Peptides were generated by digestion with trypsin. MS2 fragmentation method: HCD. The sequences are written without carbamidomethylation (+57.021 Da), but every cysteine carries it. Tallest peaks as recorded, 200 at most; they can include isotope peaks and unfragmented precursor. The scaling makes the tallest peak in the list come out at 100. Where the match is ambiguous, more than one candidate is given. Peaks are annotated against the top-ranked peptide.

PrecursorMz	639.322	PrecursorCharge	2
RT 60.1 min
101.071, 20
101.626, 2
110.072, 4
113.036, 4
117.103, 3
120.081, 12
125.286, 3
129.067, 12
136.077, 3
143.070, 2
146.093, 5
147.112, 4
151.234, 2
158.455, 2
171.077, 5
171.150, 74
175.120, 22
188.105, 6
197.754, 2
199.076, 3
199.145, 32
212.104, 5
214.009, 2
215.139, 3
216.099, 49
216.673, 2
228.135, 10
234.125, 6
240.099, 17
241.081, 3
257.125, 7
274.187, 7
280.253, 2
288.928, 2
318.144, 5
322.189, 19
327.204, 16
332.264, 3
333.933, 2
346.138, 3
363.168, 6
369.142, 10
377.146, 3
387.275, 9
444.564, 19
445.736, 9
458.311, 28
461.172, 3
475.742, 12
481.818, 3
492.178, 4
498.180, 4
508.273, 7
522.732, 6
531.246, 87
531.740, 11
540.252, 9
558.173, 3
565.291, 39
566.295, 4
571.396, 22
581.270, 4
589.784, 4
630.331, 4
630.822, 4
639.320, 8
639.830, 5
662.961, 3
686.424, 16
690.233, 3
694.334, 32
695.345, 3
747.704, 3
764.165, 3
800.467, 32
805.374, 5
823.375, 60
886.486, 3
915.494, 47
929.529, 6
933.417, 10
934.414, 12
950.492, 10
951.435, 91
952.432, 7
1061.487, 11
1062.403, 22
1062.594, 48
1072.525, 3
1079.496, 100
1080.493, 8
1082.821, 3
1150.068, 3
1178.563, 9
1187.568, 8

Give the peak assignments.
175.12,y1
322.19,y2
508.27,y3
565.29,y4
694.33,y5
823.38,y6
951.44,y7
1079.50,y8
540.25,y8++
1178.56,y9
589.78,y9++
199.15,b2
327.20,b3
805.37,y6-H2O
933.42,y7-H2O
934.41,y7-NH3
1061.49,y8-H2O
531.25,y8-H2O++
531.74,y8-NH3++
581.27,y9-NH3++
171.15,a2
639.32,p++
228.14,int(VQ)
257.13,int(QQ)
101.07,Q immonium
120.08,F immonium
566.30,y4 isotope
952.43,y7 isotope
1080.49,y8 isotope

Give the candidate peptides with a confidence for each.
VVQQEEGWFR (0.99)